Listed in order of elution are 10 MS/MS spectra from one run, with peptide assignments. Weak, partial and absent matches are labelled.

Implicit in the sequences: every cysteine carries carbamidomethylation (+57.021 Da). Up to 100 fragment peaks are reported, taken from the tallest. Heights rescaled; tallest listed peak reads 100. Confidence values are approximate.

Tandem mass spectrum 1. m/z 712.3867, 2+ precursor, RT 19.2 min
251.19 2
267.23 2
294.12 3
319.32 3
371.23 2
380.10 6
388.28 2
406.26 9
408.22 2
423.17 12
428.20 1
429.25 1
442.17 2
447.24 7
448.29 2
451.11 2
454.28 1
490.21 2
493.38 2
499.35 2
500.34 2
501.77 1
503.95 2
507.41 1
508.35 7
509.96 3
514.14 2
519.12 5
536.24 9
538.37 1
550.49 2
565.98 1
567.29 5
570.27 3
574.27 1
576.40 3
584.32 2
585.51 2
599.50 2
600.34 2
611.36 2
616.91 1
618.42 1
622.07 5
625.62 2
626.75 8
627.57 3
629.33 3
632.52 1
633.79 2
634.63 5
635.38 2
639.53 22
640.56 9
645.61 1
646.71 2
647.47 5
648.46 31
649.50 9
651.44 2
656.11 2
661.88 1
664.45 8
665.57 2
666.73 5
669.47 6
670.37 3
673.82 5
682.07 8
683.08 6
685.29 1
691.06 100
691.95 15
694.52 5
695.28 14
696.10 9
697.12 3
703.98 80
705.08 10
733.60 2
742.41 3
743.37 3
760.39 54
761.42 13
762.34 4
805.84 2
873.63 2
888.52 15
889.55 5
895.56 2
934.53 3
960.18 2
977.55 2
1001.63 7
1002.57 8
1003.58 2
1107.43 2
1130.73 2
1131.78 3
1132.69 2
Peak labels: b2 = 294.12, b3 = 423.17, y4 = 447.24, y4 isotope = 448.29, a4 = 508.35, b4 = 536.24, y5 = 576.40, b11^2 = 639.53, b5-NH3 = 647.47, b5 = 664.45, b5 isotope = 665.57, y7-H2O = 742.41, y7 = 760.39, y8 = 888.52, y8 isotope = 889.55, b8 = 977.55, y9 = 1001.63, y10 = 1130.73
Best hit: [+43.0058]-LHELKPSEGSRK, high
Mods: carbamylation on the N-terminus
Calculated mass: 1422.7579 Da
Share of listed intensity explained: 26%
Protein: Large ribosomal subunit protein uL15 (rplO, P19946)
Residues: 3-14

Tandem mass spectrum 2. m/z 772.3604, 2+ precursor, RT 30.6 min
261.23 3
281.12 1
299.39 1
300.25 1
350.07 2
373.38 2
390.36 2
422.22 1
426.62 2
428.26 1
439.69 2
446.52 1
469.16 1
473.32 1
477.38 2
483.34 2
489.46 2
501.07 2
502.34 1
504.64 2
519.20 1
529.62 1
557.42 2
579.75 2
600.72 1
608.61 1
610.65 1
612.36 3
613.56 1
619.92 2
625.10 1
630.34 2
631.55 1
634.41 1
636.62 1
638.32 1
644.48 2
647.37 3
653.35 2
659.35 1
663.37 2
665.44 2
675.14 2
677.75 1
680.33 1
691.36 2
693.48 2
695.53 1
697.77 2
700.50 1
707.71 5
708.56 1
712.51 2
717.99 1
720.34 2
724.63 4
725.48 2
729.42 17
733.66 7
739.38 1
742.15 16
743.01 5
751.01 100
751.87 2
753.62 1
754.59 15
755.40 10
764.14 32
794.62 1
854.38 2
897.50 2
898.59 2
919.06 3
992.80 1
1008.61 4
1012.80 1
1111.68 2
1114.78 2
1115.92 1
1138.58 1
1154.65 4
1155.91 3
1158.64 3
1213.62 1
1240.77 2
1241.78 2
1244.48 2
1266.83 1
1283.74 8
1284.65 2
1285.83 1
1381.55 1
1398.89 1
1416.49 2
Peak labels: nothing assigned
Best hit: no peptide assigned

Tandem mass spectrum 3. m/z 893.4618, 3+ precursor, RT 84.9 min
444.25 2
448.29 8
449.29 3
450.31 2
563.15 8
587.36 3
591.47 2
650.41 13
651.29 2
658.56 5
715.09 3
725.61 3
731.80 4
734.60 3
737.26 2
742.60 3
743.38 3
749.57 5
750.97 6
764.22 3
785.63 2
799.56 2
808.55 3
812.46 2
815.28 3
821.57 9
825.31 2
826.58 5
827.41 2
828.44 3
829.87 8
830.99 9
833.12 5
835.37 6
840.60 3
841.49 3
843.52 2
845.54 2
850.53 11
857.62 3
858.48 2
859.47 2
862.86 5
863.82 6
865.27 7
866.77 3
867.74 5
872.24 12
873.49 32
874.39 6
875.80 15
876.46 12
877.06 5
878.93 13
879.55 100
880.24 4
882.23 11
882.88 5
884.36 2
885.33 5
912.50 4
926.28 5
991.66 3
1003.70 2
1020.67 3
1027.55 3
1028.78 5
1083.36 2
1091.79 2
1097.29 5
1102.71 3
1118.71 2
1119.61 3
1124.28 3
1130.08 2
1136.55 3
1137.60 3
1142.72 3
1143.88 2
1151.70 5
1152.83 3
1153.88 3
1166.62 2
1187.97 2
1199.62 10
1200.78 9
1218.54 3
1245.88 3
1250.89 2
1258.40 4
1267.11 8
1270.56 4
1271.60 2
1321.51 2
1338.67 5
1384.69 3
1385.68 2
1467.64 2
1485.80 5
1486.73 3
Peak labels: b15^2 = 821.57, y23^3 = 850.53, y11 = 1151.70, y11 isotope = 1152.83
Best hit: [+43.0058]-SIELHNEALQHIVGGVNSPSRSYK, very low

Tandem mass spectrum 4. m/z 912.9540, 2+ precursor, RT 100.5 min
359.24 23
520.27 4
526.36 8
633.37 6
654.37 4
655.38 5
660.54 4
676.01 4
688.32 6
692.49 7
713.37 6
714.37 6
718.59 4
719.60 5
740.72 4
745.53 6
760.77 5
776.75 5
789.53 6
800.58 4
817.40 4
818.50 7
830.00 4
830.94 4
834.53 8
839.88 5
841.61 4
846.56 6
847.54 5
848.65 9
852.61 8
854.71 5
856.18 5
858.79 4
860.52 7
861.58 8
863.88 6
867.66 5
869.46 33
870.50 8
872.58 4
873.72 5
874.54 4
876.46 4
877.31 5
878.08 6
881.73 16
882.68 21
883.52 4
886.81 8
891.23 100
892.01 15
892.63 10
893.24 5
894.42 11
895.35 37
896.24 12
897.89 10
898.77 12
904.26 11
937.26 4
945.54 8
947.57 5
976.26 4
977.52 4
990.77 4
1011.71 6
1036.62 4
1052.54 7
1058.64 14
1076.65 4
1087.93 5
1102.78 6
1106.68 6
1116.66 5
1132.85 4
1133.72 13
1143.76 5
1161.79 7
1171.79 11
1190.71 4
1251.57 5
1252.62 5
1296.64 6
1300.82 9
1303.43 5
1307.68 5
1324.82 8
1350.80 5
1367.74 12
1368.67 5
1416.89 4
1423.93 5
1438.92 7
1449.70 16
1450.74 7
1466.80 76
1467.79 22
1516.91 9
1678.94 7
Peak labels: y3 = 359.24, b5 = 520.27, y6 = 692.49, b7 = 789.53, y7-H2O = 860.52, y7-NH3 = 861.58, b8-H2O = 872.58, p-H2O^2 = 904.26, b9 = 947.57, y9 = 1036.62, b10-NH3 = 1116.66, b10 = 1133.72, b11 = 1296.64, b12-NH3 = 1350.80, b12 = 1367.74, b12 isotope = 1368.67, b13-NH3 = 1449.70, b13-NH3 isotope = 1450.74, b13 = 1466.80, b13 isotope = 1467.79, b15 = 1678.94
Best hit: [+43.0058]-SFGNARITGWYAVPDK, low

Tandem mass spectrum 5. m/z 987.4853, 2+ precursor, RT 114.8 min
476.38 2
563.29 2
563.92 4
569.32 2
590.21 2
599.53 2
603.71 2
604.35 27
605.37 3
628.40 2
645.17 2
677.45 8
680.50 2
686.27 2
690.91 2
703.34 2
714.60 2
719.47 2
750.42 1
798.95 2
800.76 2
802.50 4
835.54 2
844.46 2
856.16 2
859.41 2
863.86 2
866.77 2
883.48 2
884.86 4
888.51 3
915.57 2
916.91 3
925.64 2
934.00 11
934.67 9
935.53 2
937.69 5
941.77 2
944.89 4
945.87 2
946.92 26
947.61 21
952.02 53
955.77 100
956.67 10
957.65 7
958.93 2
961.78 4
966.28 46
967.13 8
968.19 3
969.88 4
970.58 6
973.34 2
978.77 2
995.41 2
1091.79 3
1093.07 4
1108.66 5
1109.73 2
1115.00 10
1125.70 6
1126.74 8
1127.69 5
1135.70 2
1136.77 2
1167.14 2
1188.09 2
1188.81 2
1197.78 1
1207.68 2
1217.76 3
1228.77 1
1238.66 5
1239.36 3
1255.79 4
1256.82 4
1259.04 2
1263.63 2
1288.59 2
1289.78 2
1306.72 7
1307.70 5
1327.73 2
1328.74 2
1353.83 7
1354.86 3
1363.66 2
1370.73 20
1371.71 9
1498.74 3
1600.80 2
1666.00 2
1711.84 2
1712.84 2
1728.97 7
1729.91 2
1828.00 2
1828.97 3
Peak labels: y4 = 476.38, y6 = 604.35, y6 isotope = 605.37, y7 = 719.47, b8 = 995.41, b9 = 1108.66, b9 isotope = 1109.73, y10 = 1135.70, b10-NH3 = 1238.66, b10 = 1255.79, b11 = 1370.73, b11 isotope = 1371.71, b13 = 1498.74, b15 = 1728.97, b15 isotope = 1729.91
Best hit: [+43.0058]-VVTYDFARLM[+15.9949]DGATEVK, very low

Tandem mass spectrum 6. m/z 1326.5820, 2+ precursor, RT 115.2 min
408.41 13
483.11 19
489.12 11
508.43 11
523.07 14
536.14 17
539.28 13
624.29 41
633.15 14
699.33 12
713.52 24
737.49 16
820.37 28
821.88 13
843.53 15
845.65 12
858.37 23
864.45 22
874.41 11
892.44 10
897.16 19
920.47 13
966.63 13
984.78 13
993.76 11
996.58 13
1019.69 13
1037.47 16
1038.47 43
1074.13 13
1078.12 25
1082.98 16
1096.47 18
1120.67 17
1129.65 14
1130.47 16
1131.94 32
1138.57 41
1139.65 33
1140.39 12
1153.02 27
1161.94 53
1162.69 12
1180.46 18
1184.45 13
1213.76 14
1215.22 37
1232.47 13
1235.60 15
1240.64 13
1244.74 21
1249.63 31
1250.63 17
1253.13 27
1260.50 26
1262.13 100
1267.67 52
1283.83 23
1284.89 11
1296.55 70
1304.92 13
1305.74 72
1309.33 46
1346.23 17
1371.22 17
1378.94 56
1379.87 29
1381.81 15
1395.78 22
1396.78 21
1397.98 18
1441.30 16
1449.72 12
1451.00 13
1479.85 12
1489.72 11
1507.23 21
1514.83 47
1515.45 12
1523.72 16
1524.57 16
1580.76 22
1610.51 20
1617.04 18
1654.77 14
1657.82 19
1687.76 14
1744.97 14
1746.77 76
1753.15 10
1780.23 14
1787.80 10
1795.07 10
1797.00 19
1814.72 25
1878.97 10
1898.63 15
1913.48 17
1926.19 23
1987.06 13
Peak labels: y3 = 408.41, b5 = 489.12, y4 = 523.07, y5 = 624.29, y6 = 737.49, b8-H2O = 820.37, b9 = 966.63, y9 = 1037.47, b10 = 1129.65, y10 = 1138.57, y10 isotope = 1139.65, y20^2 = 1161.94, b11-NH3 = 1240.64, y11 = 1267.67, y12 = 1395.78, y12 isotope = 1396.78, b13 = 1514.83, y13 = 1523.72, y13 isotope = 1524.57, b15-H2O = 1654.77, b16 = 1787.80, y15 = 1814.72
Best hit: [+43.0058]-STVSAFSDQYQQETGDQLTDFNK, moderate

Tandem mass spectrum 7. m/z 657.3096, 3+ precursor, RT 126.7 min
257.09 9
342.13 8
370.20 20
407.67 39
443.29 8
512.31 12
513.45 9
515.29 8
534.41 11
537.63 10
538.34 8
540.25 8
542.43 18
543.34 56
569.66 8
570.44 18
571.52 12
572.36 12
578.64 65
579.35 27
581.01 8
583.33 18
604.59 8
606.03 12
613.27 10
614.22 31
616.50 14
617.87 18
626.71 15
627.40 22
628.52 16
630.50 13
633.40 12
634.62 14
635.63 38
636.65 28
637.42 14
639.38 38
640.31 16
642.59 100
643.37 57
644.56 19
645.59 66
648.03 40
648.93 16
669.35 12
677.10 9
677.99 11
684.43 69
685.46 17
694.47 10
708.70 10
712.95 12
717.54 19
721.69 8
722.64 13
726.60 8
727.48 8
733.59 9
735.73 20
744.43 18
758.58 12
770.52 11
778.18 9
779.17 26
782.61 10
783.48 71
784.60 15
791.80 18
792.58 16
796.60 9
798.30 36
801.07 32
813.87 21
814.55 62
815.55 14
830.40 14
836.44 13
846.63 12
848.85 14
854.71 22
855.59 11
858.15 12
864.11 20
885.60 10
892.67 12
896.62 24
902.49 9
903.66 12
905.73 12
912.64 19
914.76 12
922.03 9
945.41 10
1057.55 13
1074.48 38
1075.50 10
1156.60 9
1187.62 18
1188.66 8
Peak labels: y11^3 = 443.29, y4 = 512.31, b3 = 515.29, y5 = 583.33, y6 = 684.43, y6 isotope = 685.46, b10^2 = 694.47, y7 = 783.48, y7 isotope = 784.60, b12^2 = 798.30, b5 = 830.40, b13^2 = 864.11, y8 = 896.62, b14^2 = 912.64, b6 = 945.41, b7 = 1074.48, b7 isotope = 1075.50, b8 = 1187.62, b8 isotope = 1188.66
Best hit: [+43.0058]-WREEWDEIVTAHMPK, moderate

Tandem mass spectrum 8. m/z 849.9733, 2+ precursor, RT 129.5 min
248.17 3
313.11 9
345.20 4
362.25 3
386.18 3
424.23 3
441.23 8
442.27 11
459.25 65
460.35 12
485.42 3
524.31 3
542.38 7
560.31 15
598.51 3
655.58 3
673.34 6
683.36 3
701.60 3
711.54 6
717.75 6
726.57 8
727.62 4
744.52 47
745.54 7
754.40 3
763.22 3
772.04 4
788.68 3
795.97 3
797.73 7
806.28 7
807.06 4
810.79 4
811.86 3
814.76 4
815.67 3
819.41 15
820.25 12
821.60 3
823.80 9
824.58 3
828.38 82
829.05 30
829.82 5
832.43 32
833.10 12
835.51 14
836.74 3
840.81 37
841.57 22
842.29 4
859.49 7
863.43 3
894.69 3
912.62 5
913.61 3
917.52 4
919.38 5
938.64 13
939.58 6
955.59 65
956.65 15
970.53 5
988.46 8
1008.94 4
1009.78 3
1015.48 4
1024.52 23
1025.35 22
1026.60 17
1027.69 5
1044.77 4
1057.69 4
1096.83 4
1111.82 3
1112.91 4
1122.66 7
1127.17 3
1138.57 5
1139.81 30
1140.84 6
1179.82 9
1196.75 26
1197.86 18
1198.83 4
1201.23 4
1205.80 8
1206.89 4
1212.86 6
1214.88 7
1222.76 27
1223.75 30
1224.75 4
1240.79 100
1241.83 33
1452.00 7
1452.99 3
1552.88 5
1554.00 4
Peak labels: y2 = 248.17, y3-NH3 = 345.20, y3 = 362.25, y4-H2O = 441.23, y4-NH3 = 442.27, y4 = 459.25, y4 isotope = 460.35, b4 = 485.42, y5 = 560.31, b5 = 598.51, y6 = 673.34, b6 = 711.54, y7 = 744.52, y7 isotope = 745.54, y14^2 = 772.04, p-H2O^2 = 840.81, y8 = 859.49, b8-NH3 = 938.64, b8-NH3 isotope = 939.58, b8 = 955.59, b8 isotope = 956.65, y9-H2O = 970.53, b9 = 1026.60, b9 isotope = 1027.69, b10-NH3 = 1122.66, b10 = 1139.81, b10 isotope = 1140.84, y11-H2O = 1196.75, y11-H2O isotope = 1197.86, y11 = 1214.88, b11-H2O = 1222.76, b11-NH3 = 1223.75, b11-NH3 isotope = 1224.75, b11 = 1240.79, b11 isotope = 1241.83, b13 = 1452.00, b13 isotope = 1452.99, b14 = 1552.88, b14 isotope = 1554.00
Best hit: [+43.0058]-LTARLIEDALTPNTK, high
Mods: carbamylation on the N-terminus
Calculated mass: 1697.9312 Da
Share of listed intensity explained: 58%
Protein: Probable N-acetyl-LL-diaminopimelate aminotransferase (dapX, P16524)
Residues: 149-163

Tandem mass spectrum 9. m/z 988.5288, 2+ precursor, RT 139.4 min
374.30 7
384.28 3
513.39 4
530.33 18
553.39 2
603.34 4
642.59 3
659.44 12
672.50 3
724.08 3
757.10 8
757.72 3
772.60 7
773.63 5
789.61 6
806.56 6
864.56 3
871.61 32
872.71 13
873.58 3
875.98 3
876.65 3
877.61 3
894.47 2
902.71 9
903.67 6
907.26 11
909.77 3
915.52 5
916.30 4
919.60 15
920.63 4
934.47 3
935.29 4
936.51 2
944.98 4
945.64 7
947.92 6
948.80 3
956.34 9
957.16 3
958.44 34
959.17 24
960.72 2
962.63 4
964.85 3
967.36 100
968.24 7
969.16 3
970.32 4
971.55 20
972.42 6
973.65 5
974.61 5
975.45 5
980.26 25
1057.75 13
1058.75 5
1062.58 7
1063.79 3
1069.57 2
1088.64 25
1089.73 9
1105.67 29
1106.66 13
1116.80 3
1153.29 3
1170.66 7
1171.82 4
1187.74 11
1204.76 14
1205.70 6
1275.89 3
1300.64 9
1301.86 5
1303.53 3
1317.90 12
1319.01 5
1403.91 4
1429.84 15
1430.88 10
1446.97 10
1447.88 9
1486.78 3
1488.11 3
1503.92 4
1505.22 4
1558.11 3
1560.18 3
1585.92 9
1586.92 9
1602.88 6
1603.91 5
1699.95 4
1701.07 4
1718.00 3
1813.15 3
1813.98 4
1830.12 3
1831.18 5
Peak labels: y3 = 374.30, y5-NH3 = 513.39, y5 = 530.33, b4-NH3 = 603.34, y6 = 659.44, y14^2 = 757.10, y7 = 772.60, b6-NH3 = 789.61, b6 = 806.56, y8 = 871.61, y8 isotope = 872.71, b7-NH3 = 902.71, b7-NH3 isotope = 903.67, b7 = 919.60, b7 isotope = 920.63, a8 = 962.63, y10 = 1057.75, y10 isotope = 1058.75, b9-NH3 = 1088.64, b9-NH3 isotope = 1089.73, b9 = 1105.67, b9 isotope = 1106.66, b10-NH3 = 1187.74, b10 = 1204.76, b10 isotope = 1205.70, b11 = 1317.90, b11 isotope = 1319.01, b12-NH3 = 1429.84, b12-NH3 isotope = 1430.88, b12 = 1446.97, b12 isotope = 1447.88, b13-NH3 = 1486.78, b13 = 1503.92, b14-NH3 = 1585.92, b14-NH3 isotope = 1586.92, b14 = 1602.88, b14 isotope = 1603.91, b15-NH3 = 1699.95, b15-NH3 isotope = 1701.07, b16 = 1830.12
Best hit: [+43.0058]-QYERSVIADVLEGVNLK, low

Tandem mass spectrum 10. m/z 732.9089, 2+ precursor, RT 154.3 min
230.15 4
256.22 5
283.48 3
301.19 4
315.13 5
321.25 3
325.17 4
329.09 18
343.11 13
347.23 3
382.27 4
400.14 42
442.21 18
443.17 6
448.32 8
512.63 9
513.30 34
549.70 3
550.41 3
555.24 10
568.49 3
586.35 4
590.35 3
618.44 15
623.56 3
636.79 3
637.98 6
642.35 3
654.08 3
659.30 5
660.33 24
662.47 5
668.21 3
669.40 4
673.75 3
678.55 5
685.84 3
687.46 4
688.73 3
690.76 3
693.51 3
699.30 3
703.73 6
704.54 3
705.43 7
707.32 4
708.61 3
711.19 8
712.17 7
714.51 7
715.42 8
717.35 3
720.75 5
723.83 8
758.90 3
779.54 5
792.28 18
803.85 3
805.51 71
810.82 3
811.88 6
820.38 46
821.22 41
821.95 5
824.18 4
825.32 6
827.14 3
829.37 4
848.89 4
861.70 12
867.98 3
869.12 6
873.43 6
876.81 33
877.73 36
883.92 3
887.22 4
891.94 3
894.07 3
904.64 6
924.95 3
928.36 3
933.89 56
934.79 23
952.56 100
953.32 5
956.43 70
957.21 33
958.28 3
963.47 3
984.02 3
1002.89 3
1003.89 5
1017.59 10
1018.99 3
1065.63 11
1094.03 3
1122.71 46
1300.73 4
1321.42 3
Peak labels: b2 = 230.15, a3 = 315.13, b3-H2O = 325.17, b3 = 343.11, y3 = 347.23, b4-H2O = 382.27, b4 = 400.14, y4 = 448.32, b5 = 513.30, y11^2 = 618.44, b6-H2O = 642.35, b6 = 660.33, y7 = 805.51, y8 = 952.56, b9 = 1017.59, y9 = 1065.63, y10 = 1122.71, b12-H2O = 1300.73
Best hit: [+43.0058]-DAIGLFPFITSLK, high
Mods: carbamylation on the N-terminus
Calculated mass: 1463.8024 Da
Share of listed intensity explained: 36%
Protein: Polyisoprenyl-teichoic acid--peptidoglycan teichoic acid transferase TagT (tagT, Q7WY78)
Residues: 270-282

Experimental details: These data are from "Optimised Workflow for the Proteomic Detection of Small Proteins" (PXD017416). Sample: Bacillus subtilis subsp. subtilis str. 168. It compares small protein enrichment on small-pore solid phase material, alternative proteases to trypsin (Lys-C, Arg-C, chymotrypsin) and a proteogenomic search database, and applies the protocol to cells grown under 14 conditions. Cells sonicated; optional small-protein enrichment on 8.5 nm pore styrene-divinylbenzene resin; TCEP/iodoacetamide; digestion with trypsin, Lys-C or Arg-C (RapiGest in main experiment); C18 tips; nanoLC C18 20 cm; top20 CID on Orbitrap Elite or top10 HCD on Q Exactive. Sample details: strain: 168 trp+; material: cells; extract: Lys-C digest; method: LTQ Orbitrap Elite, CID. The protein sample was treated with trypsin for digestion. Precursor fragmentation: CID. The fragment scans are low resolution (about ±0.5 m/z).